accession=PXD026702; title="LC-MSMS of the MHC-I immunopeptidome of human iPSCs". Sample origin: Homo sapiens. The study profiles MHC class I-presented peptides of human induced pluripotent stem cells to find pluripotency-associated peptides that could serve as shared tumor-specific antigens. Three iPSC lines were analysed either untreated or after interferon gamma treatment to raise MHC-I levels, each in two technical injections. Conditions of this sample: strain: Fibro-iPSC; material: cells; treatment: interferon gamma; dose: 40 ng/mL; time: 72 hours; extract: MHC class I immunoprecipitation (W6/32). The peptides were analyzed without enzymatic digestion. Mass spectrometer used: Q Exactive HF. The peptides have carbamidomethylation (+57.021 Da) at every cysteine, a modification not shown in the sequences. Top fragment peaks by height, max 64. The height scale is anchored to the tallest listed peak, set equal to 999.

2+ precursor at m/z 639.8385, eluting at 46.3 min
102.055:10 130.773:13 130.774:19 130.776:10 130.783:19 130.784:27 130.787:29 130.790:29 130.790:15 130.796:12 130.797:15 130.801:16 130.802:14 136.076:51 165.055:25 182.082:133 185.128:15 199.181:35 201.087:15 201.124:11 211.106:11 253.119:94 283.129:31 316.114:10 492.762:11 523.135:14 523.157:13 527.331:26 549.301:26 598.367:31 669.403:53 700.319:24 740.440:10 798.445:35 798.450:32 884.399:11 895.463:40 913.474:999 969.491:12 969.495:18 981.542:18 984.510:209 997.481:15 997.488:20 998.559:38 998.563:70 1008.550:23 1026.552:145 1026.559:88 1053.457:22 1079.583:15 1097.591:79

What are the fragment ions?
182.082: y1, 253.119: y2, 527.331: b4, 598.367: b5, 669.403: b6, 798.445: b7, 913.474: b8, 1026.559: b9, 1097.591: b10, 549.301: b10++, 895.463: b8-H2O, 1008.550: b9-H2O, 1079.583: b10-H2O, 998.563: a9, 185.128: int IA, 201.087: int EA, 316.114: int AED, 102.055: imm. E, 136.076: imm. Y

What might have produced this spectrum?
RKLEAAEDIAY
Confidence: 99%

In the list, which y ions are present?
y1 and y2.

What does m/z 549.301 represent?
That peak, m/z 549.301, is b10++: the first 10 residues (RKLEAAEDIA), charge 2+.

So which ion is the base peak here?
m/z 913.474 = b8; the first 8 residues (RKLEAAED), charge 1+.

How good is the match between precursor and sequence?
Taking 639.8381 as the calculated m/z, the error equals +0.7 ppm.